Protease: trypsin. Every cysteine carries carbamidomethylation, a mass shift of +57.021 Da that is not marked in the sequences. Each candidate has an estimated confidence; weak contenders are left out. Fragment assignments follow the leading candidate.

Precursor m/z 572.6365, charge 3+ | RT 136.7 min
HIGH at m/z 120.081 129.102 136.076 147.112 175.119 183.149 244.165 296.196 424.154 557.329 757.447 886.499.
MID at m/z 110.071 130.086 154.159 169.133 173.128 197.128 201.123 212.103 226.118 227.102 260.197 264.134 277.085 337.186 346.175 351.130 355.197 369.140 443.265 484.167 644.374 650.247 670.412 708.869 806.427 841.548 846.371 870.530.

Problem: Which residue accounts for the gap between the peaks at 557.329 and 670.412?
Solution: The observed gap, 113.083, agrees with the residue mass of leucine or isoleucine (L/I), 113.084.

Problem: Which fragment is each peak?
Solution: Imm-F = 120.081, y1-H2O = 129.102, y1-NH3 = 130.086, y1 = 147.112, internal PV-CO = 169.133, internal IS-CO = 173.128, internal PV = 197.128, internal IS = 201.123, internal PE = 227.102, y2 = 244.165, b2 = 277.085, y3-H2O = 355.197, b3 = 424.154, y5 = 557.329, b5 = 650.247, y6 = 670.412, y7 = 757.447, b7 = 846.371, y8 = 870.530

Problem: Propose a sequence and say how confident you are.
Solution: M[Oxidation]EFPEPVISIAIEPK
Posterior probability: 99%
Lower-ranked matches: none

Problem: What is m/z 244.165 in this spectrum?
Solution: The signal at m/z 244.165 is annotated y2: the last 2 residues (PK), charge 1+.

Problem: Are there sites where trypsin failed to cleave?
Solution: Zero.